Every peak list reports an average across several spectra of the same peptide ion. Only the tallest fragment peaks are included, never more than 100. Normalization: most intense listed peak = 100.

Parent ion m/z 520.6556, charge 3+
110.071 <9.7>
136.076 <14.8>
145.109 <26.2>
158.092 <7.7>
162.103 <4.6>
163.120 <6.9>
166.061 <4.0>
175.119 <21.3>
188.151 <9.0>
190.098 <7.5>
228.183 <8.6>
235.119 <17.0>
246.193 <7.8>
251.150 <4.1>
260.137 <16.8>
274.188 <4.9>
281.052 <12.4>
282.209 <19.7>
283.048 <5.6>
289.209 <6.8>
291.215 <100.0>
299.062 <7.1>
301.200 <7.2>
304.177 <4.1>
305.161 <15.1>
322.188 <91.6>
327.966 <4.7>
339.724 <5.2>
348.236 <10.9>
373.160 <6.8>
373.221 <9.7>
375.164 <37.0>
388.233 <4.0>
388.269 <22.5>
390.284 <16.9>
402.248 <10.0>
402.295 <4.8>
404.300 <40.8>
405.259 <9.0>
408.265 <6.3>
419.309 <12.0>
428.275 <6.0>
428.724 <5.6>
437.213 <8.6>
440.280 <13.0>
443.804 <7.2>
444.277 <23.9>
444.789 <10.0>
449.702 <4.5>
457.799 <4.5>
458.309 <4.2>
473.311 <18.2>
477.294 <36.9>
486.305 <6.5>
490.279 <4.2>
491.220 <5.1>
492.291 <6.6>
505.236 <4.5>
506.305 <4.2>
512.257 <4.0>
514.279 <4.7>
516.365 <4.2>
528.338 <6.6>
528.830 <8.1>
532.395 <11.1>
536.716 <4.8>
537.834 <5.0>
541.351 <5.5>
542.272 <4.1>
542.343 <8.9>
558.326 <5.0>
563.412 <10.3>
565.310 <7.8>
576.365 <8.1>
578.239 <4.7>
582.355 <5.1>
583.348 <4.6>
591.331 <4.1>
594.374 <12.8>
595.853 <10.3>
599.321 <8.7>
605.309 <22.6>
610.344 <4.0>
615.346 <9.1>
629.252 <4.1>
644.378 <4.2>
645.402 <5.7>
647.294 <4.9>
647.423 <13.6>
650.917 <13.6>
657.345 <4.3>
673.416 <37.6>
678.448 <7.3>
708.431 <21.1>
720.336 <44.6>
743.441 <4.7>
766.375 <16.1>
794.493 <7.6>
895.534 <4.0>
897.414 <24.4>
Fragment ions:
291.215 y1 +K(itraq4)
477.294 y2 +W
576.365 y3 +V
673.416 y4 +P
473.311 y5++ +K(itraq4)
537.834 y6++ +E
594.374 y7++ +L
650.917 y8++ +I
260.137 b1 +(itraq4)-D
373.221 b2 +I
486.305 b3 +L
615.346 b4 +E
444.277 b5++ +K(itraq4)
542.343 b7++ +PV
274.188 y1-NH3
528.830 y6-H2O++
458.309 a3
145.109 intact tag
Hits: {"(itraq4)-DILEK(itraq4)PVWK(itraq4)": "99%"}
Molecular formula: C66[13C]9H122N15[15N]3O17
Monoisotopic mass: 1558.9448 Da

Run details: Organism of origin: Plasmodium falciparum. Fragmented using HCD.